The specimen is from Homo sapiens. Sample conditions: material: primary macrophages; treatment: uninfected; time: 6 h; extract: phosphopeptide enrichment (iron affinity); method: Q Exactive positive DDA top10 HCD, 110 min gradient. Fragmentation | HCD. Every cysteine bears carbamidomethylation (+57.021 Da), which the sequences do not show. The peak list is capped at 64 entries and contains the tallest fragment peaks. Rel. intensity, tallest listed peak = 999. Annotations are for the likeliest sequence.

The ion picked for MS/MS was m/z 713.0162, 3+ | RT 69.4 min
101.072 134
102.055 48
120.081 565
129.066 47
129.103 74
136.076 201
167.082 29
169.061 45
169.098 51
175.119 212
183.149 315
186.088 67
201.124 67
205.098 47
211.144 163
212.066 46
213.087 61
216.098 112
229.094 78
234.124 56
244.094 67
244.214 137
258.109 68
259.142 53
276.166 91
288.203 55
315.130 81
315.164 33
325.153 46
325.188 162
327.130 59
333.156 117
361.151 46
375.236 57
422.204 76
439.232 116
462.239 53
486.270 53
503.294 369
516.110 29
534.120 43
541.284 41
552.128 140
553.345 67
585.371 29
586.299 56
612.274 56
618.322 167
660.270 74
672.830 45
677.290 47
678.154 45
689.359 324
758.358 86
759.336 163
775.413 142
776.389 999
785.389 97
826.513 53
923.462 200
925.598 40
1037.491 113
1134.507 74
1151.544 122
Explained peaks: 175.119: y1 +R, 276.166: y2 +T, 375.236: y3 +V, 503.294: y4 +Q, 618.322: y5 +D, 689.359: y6 +A, 776.389: y7 +S, 923.462: y8 +F, 462.239: y8++, 1151.544: y10 +NN, 205.098: b2 +FG, 333.156: b3 +Q, 677.290: b6 +ETN, 259.142: y2-NH3, 486.270: y4-NH3, 1134.507: y10-NH3, 672.830: y12-NH3++, 660.270: b6-NH3, 759.336: b7-NH3, 183.149: int PL-CO, 186.088: int GQ, 201.124: int VT, 211.144: int PL, 216.098: int TN, 229.094: int NN, 244.094: int DQ, 258.109: int QE, 315.130: int GQE, 315.164: int TNV, 325.188: int PLN, 439.232: int PLNN, 586.299: int PLNNF, 101.072: immonium Q, 102.055: immonium E, 120.081: immonium F
Leading candidate: FGQETNVPLNNFSADQVTR (99%)
Calculated monoisotopic mass: 2136.0236 Da
Error: +1.5 ppm
Matched intensity: 73%
Backbone bonds with an ion: 12 of 18
Protein match: NADH dehydrogenase [ubiquinone] 1 alpha subcomplex subunit 2 (NDUFA2, O43678)
Location: 71-89
Protein's organism: Homo sapiens
Residues the ladder does not order: F1-G2, E4-N6, V7-L9